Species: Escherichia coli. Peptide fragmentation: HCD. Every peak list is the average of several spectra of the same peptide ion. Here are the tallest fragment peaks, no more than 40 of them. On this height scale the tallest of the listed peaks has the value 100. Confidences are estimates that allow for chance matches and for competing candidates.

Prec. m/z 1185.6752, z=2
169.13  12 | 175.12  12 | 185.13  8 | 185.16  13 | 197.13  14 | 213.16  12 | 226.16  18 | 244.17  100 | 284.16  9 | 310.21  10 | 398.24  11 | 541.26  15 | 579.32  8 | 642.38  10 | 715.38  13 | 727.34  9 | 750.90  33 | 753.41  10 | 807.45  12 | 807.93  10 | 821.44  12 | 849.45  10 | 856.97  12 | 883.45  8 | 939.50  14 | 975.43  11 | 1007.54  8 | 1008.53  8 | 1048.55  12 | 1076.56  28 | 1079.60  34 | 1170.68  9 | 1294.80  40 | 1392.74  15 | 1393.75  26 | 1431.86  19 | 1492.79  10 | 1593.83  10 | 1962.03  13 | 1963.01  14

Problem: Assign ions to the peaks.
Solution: 244.17 y2 +PK, 1294.80 y12, 1431.86 y13 +H, 1962.03 y17, 1079.60 y19²⁺ +PV, 213.16 b2 +VL, 310.21 b3 +P, 753.41 b7, 939.50 b8 +W, 1076.56 b9 +H, 821.44 b14²⁺, 856.97 b15²⁺ +A, 1007.54 b18²⁺ +LTS, 226.16 y2-H2O, 185.16 a2, 1048.55 a9, 169.13 int(PV-CO), 185.13 int(AL), 197.13 int(PV), 284.16 int(PVS), 541.26 int(PVSEQ), 727.34 int(PVSEQW), 1963.01 y17 iso1

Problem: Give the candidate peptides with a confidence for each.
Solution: VLPVSEQWHPLLIEALTSIPK 0.99

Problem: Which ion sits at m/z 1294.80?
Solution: Identity of m/z 1294.80: y12 - the last 12 residues (PLLIEALTSIPK), charge 1+.

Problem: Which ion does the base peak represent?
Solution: The signal at m/z 244.17 is annotated y2: the last 2 residues (PK), charge 1+.